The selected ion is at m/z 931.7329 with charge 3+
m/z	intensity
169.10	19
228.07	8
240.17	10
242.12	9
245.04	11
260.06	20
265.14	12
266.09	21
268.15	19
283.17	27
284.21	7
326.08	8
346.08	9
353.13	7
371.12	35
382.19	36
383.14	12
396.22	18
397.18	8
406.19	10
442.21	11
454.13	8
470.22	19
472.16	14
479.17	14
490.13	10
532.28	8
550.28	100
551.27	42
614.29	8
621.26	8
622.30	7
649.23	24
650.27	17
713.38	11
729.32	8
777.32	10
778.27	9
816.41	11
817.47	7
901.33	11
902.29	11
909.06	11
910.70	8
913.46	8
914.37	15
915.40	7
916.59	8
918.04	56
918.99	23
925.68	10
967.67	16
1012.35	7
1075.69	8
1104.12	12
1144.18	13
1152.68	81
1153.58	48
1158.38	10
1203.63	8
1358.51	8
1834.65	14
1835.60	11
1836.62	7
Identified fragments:
242.12  b(3)-H2O
260.06  b(3)
266.09  y(2)-H2O
353.13  y(3)-H2O
371.12  y(3)
472.16  b(5)-H2O
490.13  b(5)
614.29  y(5)
729.32  y(6)
901.33  y(8)
909.06  y(17)-H2O²⁺
918.04  y(17)²⁺
925.68  prec-H2O³⁺
967.67  y(18)²⁺
1012.35  y(9)-NH3
1075.69  y(20)²⁺
1104.12  y(21)²⁺
1152.68  y(22)²⁺
1158.38  y(10)
1358.51  y(12)
1834.65  y(17)
1835.60  y(17)+i
Best hit: SGDETPGSEVPGDK(+8.01)AAEEQGDDQDSEK(+8.01) (99%)
Formula: C97[13C]12H169N27[15N]4O54
Theoretical neutral mass: 2792.1715 Da
Precursor error: +1.9 ppm
Source protein: Heterogeneous nuclear ribonucleoprotein U-like protein 2 (HNRNPUL2, Q1KMD3)
Organism: Homo sapiens
Observed mass: 2792.177 Da
Residues whose order the peaks leave open: S1-D3, E4-T5, S8-E9, P11-A15, A16-E17, E18-Q19, G20-D21, Q23-D24, S25-K27

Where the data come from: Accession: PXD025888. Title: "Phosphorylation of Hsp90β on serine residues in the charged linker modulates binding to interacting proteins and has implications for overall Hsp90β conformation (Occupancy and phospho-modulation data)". The sample analysed here came from Homo sapiens. MS/MS acquired on Orbitrap Fusion. The fragment scans are low resolution (about ±0.5 m/z).